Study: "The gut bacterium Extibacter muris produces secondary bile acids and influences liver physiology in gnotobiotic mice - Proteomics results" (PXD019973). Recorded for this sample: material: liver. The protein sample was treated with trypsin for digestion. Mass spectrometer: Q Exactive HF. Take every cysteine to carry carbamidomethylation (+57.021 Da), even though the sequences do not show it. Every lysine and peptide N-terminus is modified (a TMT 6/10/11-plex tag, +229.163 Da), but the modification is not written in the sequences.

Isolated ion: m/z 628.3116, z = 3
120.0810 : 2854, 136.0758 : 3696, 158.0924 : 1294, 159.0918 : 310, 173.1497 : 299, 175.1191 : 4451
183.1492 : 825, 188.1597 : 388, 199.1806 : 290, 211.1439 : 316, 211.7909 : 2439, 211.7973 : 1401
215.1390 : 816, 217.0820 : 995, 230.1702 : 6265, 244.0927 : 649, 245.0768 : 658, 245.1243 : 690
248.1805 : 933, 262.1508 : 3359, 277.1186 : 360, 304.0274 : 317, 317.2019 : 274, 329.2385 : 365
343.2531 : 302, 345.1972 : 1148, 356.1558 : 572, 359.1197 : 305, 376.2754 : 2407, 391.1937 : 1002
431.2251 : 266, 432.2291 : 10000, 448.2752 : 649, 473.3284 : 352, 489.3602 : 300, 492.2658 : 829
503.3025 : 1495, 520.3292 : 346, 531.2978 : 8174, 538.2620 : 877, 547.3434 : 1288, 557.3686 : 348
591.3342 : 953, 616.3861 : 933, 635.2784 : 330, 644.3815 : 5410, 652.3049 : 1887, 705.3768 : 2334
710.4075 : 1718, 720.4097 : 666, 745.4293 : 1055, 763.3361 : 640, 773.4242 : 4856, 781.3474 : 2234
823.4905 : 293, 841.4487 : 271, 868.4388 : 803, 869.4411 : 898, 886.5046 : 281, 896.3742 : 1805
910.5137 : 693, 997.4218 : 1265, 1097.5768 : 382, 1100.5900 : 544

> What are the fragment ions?
y1 175.12; y2 262.15; y3 391.19; y4 538.26; y5 652.30; y6 781.35; y7 896.37; y8 997.42; b1 317.20; b2 432.23; b3 531.30; b4 644.38; b5 773.42; b6 886.50; y1-NH3 158.09; y2-NH3 245.12; y5-NH3 635.28; y6-H2O 763.34; a3 503.30; a4 616.39; a5 745.43; int(LT) 215.14; int(TD) 217.08; int(EN) 244.09; int(DE) 245.08; int(FE) 277.12; int(DEN) 359.12; F immonium 120.08; tag ion 230.17

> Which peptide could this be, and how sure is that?
SDVLELTDENFESR [99%]

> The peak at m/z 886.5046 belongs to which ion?
m/z 886.5046 is labelled b6, which refers to the first 6 residues (SDVLEL), charge 1+.

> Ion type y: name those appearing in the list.
y1, y2, y3, y4, y5, y6, y7 and y8.

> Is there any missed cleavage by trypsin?
There are none.